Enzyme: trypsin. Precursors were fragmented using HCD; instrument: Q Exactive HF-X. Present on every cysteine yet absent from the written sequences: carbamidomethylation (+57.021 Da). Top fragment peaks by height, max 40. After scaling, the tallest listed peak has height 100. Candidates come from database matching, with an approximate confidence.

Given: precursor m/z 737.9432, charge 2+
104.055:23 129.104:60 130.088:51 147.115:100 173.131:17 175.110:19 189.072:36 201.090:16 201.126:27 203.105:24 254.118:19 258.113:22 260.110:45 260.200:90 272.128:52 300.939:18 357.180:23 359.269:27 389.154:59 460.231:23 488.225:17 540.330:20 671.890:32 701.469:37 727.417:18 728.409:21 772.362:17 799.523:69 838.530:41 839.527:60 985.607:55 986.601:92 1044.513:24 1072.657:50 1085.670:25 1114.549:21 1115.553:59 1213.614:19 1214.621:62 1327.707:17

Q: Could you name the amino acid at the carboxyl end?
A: Lysine, written K.

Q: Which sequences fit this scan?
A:
- TTSISSVPMVIVIK (confidence 99%)

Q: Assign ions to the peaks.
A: [(104.055, "M immonium"), (129.104, "y1-H2O"), (130.088, "y1-NH3"), (147.115, "y1"), (175.110, "a2"), (203.105, "b2"), (260.200, "y2"), (272.128, "b3-H2O"), (359.269, "y3"), (540.330, "internal-PMVIV"), (799.523, "y7"), (1072.657, "y10")]
Another precursor seems to contribute: MGAEVFHSLAAVLK, charge 2, m/z 736.91; its peaks: b2 189.072, b3 260.110, b4 389.154, b5 488.225, y7 701.469, y8 838.530, b11 1114.549, b12 1213.614